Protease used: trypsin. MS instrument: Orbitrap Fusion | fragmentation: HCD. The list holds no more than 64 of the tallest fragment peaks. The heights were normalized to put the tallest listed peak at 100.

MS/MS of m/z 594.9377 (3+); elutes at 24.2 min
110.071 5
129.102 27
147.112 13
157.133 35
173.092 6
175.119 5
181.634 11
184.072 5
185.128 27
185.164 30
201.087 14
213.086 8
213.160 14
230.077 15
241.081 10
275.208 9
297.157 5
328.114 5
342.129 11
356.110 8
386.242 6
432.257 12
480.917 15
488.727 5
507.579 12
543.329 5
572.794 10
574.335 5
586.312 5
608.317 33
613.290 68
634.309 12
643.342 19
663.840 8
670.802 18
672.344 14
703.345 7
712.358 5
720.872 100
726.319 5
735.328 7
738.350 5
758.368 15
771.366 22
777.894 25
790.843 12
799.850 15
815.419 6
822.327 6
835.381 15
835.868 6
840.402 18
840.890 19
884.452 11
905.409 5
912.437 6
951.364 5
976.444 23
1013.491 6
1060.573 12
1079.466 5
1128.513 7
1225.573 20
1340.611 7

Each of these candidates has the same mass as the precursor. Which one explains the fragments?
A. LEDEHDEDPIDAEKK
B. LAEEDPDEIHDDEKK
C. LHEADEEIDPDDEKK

Final answer: B, LAEEDPDEIHDDEKK. The b and y ions that match come to 2 for A, 14 for B and 3 for C.

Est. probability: 0.99
Fragment assignments:
| m/z | ion |
|---|---|
| 147.112 | y1 |
| 275.208 | y2 |
| 634.309 | y5 |
| 771.366 | y6 |
| 884.452 | y7 |
| 1013.491 | y8 |
| 1128.513 | y9 |
| 1225.573 | y10 |
| 613.290 | y10 2+ |
| 1340.611 | y11 |
| 670.802 | y11 2+ |
| 735.328 | y12 2+ |
| 799.850 | y13 2+ |
| 185.128 | b2 |
| 129.102 | y1-H2O |
| 386.242 | y3-H2O |
| 726.319 | y12-H2O 2+ |
| 790.843 | y13-H2O 2+ |
| 157.133 | a2 |
| 328.114 | int DPD |
| 342.129 | int EDP |
| 110.071 | Imm-H |